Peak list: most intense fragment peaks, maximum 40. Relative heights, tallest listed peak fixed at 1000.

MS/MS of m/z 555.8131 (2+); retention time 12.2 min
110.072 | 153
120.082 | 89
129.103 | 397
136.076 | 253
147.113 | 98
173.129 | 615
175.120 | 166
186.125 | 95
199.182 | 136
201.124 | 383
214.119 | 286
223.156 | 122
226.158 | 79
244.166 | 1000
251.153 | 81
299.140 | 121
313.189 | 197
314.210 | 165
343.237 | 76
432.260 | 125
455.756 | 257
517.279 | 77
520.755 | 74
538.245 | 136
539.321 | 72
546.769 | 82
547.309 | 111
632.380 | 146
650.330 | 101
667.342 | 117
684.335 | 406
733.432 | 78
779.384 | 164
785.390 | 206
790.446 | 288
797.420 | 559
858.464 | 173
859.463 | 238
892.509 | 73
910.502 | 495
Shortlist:
#1 SIIIESHSPK (firm)
Mass error: +3.2 ppm; Bond coverage: 5 of 9; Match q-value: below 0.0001; Organism: Methanococcus maripaludis; Precursor neutral mass: 1109.612 Da; Order not fixed by the main ion series: S1-I2, E5-S8
Ions assigned: y(1) = 147.113, y(2) = 244.166, y(6) = 684.335, y(7) = 797.420, y(8) = 910.502, y(8)++ = 455.756, b(2) = 201.124, b(3) = 314.210, y(1)-H2O = 129.103, y(2)-H2O = 226.158, y(3)-H2O = 313.189, a(2) = 173.129, imm. H = 110.072

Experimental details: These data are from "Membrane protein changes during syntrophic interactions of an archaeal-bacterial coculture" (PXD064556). Organisms in this study: Nitratidesulfovibrio vulgaris str. Hildenborough and Methanococcus maripaludis S2. Experimental condition: material: whole cells; medium: CCMA medium, anaerobic, 37 °C; time: stationary phase. The digest was prepared with trypsin. For these measurements the instrument was Orbitrap Exploris 480 and fragmentation was done by HCD.